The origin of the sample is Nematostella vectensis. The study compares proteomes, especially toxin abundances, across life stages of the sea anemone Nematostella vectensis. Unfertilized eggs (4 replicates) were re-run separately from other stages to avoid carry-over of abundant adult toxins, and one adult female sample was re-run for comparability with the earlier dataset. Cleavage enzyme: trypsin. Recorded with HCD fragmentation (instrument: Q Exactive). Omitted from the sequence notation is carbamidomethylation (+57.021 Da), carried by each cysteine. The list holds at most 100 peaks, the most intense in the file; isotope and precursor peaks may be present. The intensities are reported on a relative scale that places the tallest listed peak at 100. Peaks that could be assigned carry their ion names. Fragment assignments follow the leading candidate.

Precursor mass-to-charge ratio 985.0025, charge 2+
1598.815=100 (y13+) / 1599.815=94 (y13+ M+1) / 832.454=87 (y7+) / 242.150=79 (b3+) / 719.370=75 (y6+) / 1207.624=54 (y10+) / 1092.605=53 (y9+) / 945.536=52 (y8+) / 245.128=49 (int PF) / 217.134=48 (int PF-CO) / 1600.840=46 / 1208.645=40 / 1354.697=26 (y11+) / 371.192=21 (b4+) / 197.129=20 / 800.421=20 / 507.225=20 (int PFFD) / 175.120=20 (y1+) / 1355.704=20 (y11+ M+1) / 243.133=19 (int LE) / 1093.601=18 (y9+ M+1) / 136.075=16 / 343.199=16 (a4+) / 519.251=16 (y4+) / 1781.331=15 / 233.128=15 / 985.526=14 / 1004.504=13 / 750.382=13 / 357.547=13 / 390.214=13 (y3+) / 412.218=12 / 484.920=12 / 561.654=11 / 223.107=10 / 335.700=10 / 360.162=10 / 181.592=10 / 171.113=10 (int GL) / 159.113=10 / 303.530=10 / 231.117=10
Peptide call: AGLEPFFDFIISIENTR (99%)
Mods: none | Theoretical neutral mass: 1967.9993 Da | Matched intensity: 73% | Cleavages seen: 11 of 16 | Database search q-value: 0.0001 | Protein match: PDZ GRASP-type domain-containing protein (NEMVEDRAFT_v1g80798, A7RGG6) | Residues: 31-47 | Residues whose order the peaks leave open: A1-L3, P5-F6, S12-I13, N15-T16